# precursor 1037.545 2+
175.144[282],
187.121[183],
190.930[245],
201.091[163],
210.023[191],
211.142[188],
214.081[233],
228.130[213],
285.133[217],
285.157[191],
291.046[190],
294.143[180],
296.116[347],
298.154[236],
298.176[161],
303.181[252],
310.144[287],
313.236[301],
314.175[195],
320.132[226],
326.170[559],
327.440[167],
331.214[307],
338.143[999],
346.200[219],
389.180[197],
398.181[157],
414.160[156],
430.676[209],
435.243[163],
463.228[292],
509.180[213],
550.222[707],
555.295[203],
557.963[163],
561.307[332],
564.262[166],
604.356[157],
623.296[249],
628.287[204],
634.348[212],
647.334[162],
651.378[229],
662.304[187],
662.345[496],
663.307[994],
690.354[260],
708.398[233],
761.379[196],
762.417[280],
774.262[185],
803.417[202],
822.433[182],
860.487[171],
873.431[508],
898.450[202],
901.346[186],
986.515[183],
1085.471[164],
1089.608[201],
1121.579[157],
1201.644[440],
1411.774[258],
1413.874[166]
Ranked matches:
- [Acetyl]-SAHPDIPIIGGNVVTSQQAK (35%)
- something unlisted (65%)
Precursor neutral mass: 2073.075 Da
Fragment assignments:
175.144[282] <unknown>,
187.121[183] <unknown>,
190.930[245] <unknown>,
201.091[163] <b2>,
210.023[191] <unknown>,
211.142[188] <unknown>,
214.081[233] <unknown>,
228.130[213] <unknown>,
285.133[217] <unknown>,
285.157[191] <unknown>,
291.046[190] <unknown>,
294.143[180] <unknown>,
296.116[347] <unknown>,
298.154[236] <unknown>,
298.176[161] <unknown>,
303.181[252] <unknown>,
310.144[287] <a3>,
313.236[301] <unknown>,
314.175[195] <unknown>,
320.132[226] <b3-H2O>,
326.170[559] <PDI internal>,
327.440[167] <unknown>,
331.214[307] <unknown>,
338.143[999] <b3>,
346.200[219] <y3>,
389.180[197] <unknown>,
398.181[157] <unknown>,
414.160[156] <unknown>,
430.676[209] <unknown>,
435.243[163] <unknown>,
463.228[292] <HPDI internal>,
509.180[213] <unknown>,
550.222[707] <b5>,
555.295[203] <unknown>,
557.963[163] <unknown>,
561.307[332] <y5>,
564.262[166] <unknown>,
604.356[157] <unknown>,
623.296[249] <unknown>,
628.287[204] <unknown>,
634.348[212] <unknown>,
647.334[162] <unknown>,
651.378[229] <unknown>,
662.304[187] <unknown>,
662.345[496] <y6>,
663.307[994] <b6>,
690.354[260] <unknown>,
708.398[233] <unknown>,
761.379[196] <unknown>,
762.417[280] <unknown>,
774.262[185] <unknown>,
803.417[202] <unknown>,
822.433[182] <unknown>,
860.487[171] <y8>,
873.431[508] <b8>,
898.450[202] <unknown>,
901.346[186] <unknown>,
986.515[183] <b9>,
1085.471[164] <unknown>,
1089.608[201] <unknown>,
1121.579[157] <unknown>,
1201.644[440] <y12>,
1411.774[258] <y14>,
1413.874[166] <unknown>

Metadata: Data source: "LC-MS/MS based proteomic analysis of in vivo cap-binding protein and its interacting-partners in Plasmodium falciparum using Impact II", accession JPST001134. The biological source of the sample is Plasmodium falciparum 3D7. The sample: strain: 3D7. Peptides were generated by digestion with trypsin. The mass spectrometer used for acquisition was impact II.